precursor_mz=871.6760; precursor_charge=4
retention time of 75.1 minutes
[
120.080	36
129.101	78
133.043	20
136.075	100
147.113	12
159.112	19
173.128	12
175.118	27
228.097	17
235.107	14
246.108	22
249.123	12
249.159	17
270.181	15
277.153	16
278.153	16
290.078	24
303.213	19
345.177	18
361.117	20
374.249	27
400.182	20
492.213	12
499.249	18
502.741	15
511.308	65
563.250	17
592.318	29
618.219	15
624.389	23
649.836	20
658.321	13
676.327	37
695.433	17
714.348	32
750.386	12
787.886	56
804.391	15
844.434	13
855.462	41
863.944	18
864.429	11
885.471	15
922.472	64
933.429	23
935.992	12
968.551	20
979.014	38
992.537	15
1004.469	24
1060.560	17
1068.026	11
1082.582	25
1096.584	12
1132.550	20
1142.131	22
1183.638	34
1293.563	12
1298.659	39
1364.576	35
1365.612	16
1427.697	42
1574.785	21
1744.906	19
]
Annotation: 136.075 -> immonium Y | 511.308 -> y_4 | 922.472 -> y_16²⁺ | 787.886 -> y_13²⁺ | 1427.697 -> y_12 | 855.462 -> y_7 | 1298.659 -> y_11 | 979.014 -> y_17²⁺ | 676.327 -> b_7 | 120.080 -> immonium F | 1364.576 -> b_13 | 1183.638 -> y_10 | 714.348 -> y_12²⁺ | 592.318 -> y_10²⁺ | 374.249 -> y_3 | 175.118 -> y_1 | 1082.582 -> y_9 | 290.078 -> int C[Carbamidomethyl]E | 1004.469 -> b_10 | 624.389 -> y_5 | 933.429 -> b_9 | 246.108 -> b_3 | 1574.785 -> y_13 | 968.551 -> y_8 | 649.836 -> y_11²⁺ | 361.117 -> int EAC[Carbamidomethyl] | 133.043 -> immonium C(cam) | 1744.906 -> y_15 | 303.213 -> y_2 | 345.177 -> b_4 | 863.944 -> y_15-H2O²⁺ | 499.249 -> b_6-CH4SO | 695.433 -> y_6 | 249.159 -> int YL-CO | 228.097 -> b_3-H2O | 1060.560 -> y_18²⁺ | 563.250 -> b_6 | 277.153 -> int YL | 804.391 -> b_8 | 270.181 -> int LVG | 235.107 -> int AY | 658.321 -> b_7-H2O | 844.434 -> y_14²⁺ | 492.213 -> b_5 | 1293.563 -> b_12 | 864.429 -> y_15-NH3²⁺
Likeliest peptide: SSAVM[Oxidation]ALQEAC[Carbamidomethyl]EAYLVGLFEDTNLC[Carbamidomethyl]AIHAKR
Match confidence: 0.99
Modifications: oxidation on M5, carbamidomethylation on C11 and carbamidomethylation on C25
Chemical formula: C149H239N41O49S3
Cleavages seen: 27 of 30
Protein: Histone H3.1 (H3C1, P68431)
Protein's organism: Homo sapiens

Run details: Source species: Homo sapiens. Fragmentation: HCD.